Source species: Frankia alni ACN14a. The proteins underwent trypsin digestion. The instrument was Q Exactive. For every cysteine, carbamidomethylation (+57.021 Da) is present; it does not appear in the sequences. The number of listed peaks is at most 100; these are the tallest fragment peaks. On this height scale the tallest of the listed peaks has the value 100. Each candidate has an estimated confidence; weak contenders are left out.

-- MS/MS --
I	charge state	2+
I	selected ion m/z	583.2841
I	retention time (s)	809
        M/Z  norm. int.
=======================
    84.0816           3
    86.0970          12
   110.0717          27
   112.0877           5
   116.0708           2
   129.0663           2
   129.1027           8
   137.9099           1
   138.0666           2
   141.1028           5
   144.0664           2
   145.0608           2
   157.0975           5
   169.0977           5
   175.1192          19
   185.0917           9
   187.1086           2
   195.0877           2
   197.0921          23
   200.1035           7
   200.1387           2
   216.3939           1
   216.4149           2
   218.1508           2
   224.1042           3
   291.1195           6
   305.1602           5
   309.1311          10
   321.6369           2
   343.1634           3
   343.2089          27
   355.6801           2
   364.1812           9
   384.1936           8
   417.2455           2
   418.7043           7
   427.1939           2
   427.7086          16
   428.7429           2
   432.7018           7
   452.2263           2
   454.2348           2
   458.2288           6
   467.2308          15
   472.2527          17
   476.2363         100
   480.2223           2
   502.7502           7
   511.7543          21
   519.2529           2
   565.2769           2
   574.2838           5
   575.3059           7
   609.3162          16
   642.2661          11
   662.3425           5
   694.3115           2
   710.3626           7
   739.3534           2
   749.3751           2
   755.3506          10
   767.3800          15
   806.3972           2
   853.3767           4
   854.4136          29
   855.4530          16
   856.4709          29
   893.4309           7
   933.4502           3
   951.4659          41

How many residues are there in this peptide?
Peptide length = 11 residues.

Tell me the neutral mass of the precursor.
A neutral mass of 1164.554 Da follows from (m/z − 1.00728) × 2.

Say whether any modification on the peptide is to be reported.
Yes. On the peptide: acetylation on the N-terminus.

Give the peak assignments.
y1 +R 175.1192, y3 +PA 343.2089, y4 +E 472.2527, y5 +H 609.3162, y5^2 305.1602, y6 +T 710.3626, y6^2 355.6801, y7 +G 767.3800, y7^2 384.1936, y8 +S 854.4136, y8^2 427.7086, y9 +P 951.4659, y9^2 476.2363, y10^2 +A 511.7543, b1 +(+42.01)-T 144.0664, b7 694.3115, y7-H2O 749.3751, y8-H2O^2 418.7043, y9-H2O 933.4502, y9-H2O^2 467.2308, y10-H2O^2 502.7502, b2-H2O 197.0921, a1 116.0708, a2 187.1086, p-H2O^2 574.2838, int AP-CO 141.1028, int SG 145.0608, int PS-CO 157.0975, int AP 169.0977, int PS 185.0917, int PSGT 343.1634, int PSGTH 480.2223, imm(H) 110.0717, imm(R-NH3) 112.0877

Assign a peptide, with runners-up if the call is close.
(+42.01)-TAPSGTHEPAR
Assignment confidence: 99%
Competing matches: none found
Probably co-isolated: TM(+15.99)GHAGAIVSGSSGTAQAK/3 at m/z 582.95, with y2 218.1508, y4 417.2455, b7 642.2661, b8 755.3506, y9 806.3972, y10 893.4309